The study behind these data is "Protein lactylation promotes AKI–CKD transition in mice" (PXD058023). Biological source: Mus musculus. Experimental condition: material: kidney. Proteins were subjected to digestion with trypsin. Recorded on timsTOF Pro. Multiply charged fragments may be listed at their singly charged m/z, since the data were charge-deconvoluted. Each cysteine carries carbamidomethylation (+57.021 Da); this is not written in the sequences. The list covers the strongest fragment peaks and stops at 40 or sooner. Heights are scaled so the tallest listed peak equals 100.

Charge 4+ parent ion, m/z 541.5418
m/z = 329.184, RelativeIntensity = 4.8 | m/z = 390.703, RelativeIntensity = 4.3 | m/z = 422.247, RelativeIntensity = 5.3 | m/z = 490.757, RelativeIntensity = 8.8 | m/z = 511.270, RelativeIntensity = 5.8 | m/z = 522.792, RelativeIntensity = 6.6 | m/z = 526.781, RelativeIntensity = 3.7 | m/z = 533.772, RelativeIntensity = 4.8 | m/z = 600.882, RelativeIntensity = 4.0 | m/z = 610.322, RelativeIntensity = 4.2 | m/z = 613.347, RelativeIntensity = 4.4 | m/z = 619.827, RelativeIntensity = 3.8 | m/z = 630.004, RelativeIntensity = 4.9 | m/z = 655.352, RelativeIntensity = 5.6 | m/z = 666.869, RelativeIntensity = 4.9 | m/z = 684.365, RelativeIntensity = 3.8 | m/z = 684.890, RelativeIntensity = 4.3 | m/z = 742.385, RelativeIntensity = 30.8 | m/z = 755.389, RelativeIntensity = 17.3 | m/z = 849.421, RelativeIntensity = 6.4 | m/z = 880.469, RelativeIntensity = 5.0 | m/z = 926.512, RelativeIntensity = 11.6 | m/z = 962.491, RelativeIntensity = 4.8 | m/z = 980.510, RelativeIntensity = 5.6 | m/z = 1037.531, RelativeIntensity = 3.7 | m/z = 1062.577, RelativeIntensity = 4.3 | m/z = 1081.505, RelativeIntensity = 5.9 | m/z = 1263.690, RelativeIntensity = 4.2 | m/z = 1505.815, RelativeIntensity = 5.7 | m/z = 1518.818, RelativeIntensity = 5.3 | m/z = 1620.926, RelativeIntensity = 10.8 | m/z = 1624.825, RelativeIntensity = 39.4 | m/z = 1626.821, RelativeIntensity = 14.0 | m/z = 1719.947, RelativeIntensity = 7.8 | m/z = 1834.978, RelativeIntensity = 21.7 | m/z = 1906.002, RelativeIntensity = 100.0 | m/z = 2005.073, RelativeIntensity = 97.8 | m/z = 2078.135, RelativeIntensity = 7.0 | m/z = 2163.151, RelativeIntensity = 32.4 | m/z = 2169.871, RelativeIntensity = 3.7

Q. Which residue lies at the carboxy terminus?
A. Lysine, symbol K.

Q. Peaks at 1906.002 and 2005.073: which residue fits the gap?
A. Peak-to-peak difference 99.071; matches valine (V), residue mass 99.068.

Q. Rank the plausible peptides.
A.
#1 SAVADK(+86.04)HELLSLASSNHLGK	fairly confident, 90%

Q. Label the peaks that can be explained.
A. 329.184 -> b4+ | 610.322 -> b11-H2O++ | 655.352 -> y6+ | 666.869 -> b12-H2O++ | 684.890 -> y13++ | 742.385 -> y7+ | 926.512 -> y9+ | 980.510 -> b18++ | 1037.531 -> b9+ | 1505.815 -> y14+ | 1719.947 -> y15+ | 1834.978 -> y16+ | 1906.002 -> y17+ | 2005.073 -> y18+ | 2163.151 -> precursor+

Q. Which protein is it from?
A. Eukaryotic translation initiation factor 3 subunit H (Eif3h, Q91WK2), residues 222 to 241.

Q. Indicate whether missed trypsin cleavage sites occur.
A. None were missed.

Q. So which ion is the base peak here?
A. Identity of m/z 1906.002: y17+ - the last 17 residues (ADKHELLSLASSNHLGK), charge 1+.